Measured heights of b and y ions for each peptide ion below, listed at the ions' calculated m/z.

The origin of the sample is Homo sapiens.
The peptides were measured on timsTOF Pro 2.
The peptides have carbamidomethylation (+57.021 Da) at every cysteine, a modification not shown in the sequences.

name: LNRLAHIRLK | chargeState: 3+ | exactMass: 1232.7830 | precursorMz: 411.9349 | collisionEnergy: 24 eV
#|m/e|I(rel)|ion
1|260.197|44|y2
2|353.211|49|b6++
3|369.243|42|y6++
4|384.235|37|b3
5|409.753|13|b7++
6|416.298|44|y3
7|487.804|44|b8++
8|497.319|47|b4
9|529.382|100|y4
10|544.346|24|b9++
11|560.857|84|y9++
12|568.357|41|b5
13|666.441|33|y5
14|705.415|53|b6
15|737.478|36|y6
16|850.562|24|y7
END

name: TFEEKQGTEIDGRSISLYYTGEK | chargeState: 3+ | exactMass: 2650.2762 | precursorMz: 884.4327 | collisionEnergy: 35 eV
#|m/e|I(rel)|ion
1|507.209|48|b4
2|597.288|53|y5
3|687.357|17|y12++
4|944.968|100|y17++
5|1008.997|16|y18++
6|1109.537|57|b19++
7|1137.566|83|y20++
8|1163.558|50|b10
END

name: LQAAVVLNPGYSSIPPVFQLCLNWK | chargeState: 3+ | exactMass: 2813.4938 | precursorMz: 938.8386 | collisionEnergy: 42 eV
#|m/e|I(rel)|ion
1|242.150|28|b2
2|313.187|41|b3
3|384.224|18|b4
4|483.293|39|b5
5|560.319|12|y4
6|582.361|18|b6
7|695.445|34|b7
8|701.371|100|y11++
9|720.350|19|y5
10|757.913|18|y12++
11|809.488|32|b8
12|833.434|16|y6
13|906.541|12|b9
14|961.492|24|y7
15|963.562|21|b10
16|1003.514|28|y17++
17|1060.535|27|y18++
18|1108.561|21|y8
19|1207.629|9|y9
20|1213.658|15|b12
21|1300.690|18|b13
22|1304.682|20|y10
23|1401.735|19|y11
24|1413.774|9|b14
25|1514.819|7|y12
END

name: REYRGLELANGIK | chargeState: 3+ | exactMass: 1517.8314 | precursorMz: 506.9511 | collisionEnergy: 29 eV
#|m/e|I(rel)|ion
1|317.218|20|y3
2|452.735|35|b7++
3|502.298|16|y5
4|509.277|36|b8++
5|544.796|100|b9++
6|601.817|26|b10++
7|615.382|42|y6
8|617.351|27|y11++
9|630.328|93|b11++
10|686.870|38|b12++
11|744.425|29|y7
12|1372.733|13|b12
END

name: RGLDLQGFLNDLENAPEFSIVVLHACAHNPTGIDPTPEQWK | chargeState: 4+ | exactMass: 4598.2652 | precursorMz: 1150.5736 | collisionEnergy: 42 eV
#|m/e|I(rel)|ion
1|615.317|55|b11++
2|671.859|43|b12++
3|736.381|79|b13++
4|740.405|72|b7
5|793.402|90|b14++
6|828.921|100|b15++
7|885.446|52|y7
8|925.928|59|y16++
9|1000.557|33|b9
10|1029.976|99|y18++
11|1113.557|64|y9
12|1165.095|50|b21++
13|1368.679|77|y12
14|1472.227|60|y26++
15|1656.834|69|b15
END